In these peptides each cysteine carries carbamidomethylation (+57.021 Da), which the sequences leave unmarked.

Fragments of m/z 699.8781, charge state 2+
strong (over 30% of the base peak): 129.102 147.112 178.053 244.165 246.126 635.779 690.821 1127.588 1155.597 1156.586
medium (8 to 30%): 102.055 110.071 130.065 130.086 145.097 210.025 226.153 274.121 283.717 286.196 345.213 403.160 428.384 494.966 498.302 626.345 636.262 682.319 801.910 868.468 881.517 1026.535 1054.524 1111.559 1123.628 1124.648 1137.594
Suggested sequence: LRLDANQGWTPK
P(correct): 0.90
Share of listed intensity explained: 44% | Cleavages seen: 5 of 11 | From protein: Dipeptide epimerase (BATR1942_04175, A0ABN3Z702) | Position in protein: 188-199 | Organism: Bacillus atrophaeus | Precursor neutral mass: 1397.742 Da
Fragment assignments: 129.102 y1-H2O, 130.086 y1-NH3, 147.112 y1, 226.153 y2-H2O, 244.165 y2, 345.213 y3, 498.302 b4, 868.468 b8, 1054.524 b9, 1111.559 y10-H2O, 1127.588 a10, 1137.594 b10-H2O, 1155.597 b10

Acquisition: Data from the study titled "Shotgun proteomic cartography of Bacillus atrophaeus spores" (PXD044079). Sampled organism(s): Bacillus atrophaeus ATCC 9372. The sample: strain: ATCC 9372; material: spores; extract: SDS-PAGE single band, trypsin digest. Cleavage enzyme: trypsin. Spectrometer: Q Exactive HF.